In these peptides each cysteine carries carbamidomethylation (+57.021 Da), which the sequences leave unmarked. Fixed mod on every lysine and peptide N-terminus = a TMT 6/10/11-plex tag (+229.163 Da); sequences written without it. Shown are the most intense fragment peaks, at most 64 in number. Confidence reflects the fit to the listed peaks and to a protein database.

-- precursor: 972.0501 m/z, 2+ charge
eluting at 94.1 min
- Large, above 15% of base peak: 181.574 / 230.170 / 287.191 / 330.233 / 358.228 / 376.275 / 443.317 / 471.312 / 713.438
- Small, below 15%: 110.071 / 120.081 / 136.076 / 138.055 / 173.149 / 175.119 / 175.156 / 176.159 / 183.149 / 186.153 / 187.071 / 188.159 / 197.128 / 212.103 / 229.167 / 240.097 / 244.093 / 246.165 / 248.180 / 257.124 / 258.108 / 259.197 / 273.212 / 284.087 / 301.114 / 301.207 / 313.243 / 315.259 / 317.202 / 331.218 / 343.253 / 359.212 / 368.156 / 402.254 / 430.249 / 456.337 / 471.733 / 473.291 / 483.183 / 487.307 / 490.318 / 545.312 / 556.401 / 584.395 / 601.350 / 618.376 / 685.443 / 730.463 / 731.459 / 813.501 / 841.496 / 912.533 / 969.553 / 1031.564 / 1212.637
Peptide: GALLEQAGQDIQNK, probability 0.99
Elemental formula: C78[13C]8H145N21[15N]2O27 | Calculated monoisotopic mass: 1942.0889 Da | Share of listed intensity explained: 70% | Protein match: Capping protein, Arp2/3 and myosin-I linker protein 3 (Carmil3, Q3UFQ8) | Position in protein: 812-825 | Taxon: Mus musculus | Order not fixed by the main ion series: Q9-D10
Peak identities:
  376.275 y1
  490.318 y2
  618.376 y3
  731.459 y4
  1031.564 y7
  287.191 b1
  358.228 b2
  471.312 b3
  584.395 b4
  713.438 b5
  841.496 b6
  912.533 b7
  969.553 b8
  1212.637 b10
  473.291 y2-NH3
  601.350 y3-NH3
  259.197 a1
  330.233 a2
  443.317 a3
  556.401 a4
  685.443 a5
  813.501 a6
  240.097 int EQ-H2O
  244.093 int QD
  257.124 int QAG
  258.108 int EQ
  301.114 int GQD
  230.170 cleaved tag

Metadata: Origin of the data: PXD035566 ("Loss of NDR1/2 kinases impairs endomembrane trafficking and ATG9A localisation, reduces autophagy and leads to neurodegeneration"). Origin (species): Mus musculus. Conditions of this sample: strain: C57BL/6J background; material: hippocampus; time: postnatal day 20; extract: total proteome (phospho-enrichment flow-through), high-pH reversed-phase fraction; tmt mix: 5 control and 5 Ndr1/2 double knockout hippocampi; fraction: high-pH fraction 4. Proteolysis was carried out with trypsin. Instrument: Orbitrap Eclipse, HCD.